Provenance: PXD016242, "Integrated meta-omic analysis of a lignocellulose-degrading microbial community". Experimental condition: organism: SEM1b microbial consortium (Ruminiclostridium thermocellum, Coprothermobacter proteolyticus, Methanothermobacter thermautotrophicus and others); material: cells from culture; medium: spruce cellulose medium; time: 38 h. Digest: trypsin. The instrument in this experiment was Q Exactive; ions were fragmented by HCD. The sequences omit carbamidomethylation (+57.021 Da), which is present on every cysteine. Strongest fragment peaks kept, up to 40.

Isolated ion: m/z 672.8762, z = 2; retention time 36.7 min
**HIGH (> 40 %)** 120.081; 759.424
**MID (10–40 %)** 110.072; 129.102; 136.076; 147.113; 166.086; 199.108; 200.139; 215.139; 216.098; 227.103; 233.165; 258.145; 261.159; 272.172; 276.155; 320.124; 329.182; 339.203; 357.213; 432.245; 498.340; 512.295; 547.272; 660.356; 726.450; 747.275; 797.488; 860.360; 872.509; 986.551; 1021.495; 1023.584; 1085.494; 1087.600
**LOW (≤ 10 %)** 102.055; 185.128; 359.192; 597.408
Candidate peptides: {"SGITNLVLDGVEK": "almost certain"}
Formula: C58H101N15O21
Precursor error: +6.1 ppm
Explained intensity: 40%
Species: Thermoclostridium stercorarium
Neutral mass: 1343.738 Da
Cleavage: one end was not made by the enzyme
Order not shown by the fragments: S1-I3, G10-V11
Explained peaks: 147.113 -> y1, 276.155 -> y2, 432.245 -> y4, 547.272 -> y5, 660.356 -> y6, 759.424 -> y7, 872.509 -> y8, 986.551 -> y9, 1087.600 -> y10, 258.145 -> b3, 359.192 -> b4, 129.102 -> y1-H2O, 357.213 -> y3-H2O, 329.182 -> int ITN, 102.055 -> imm. E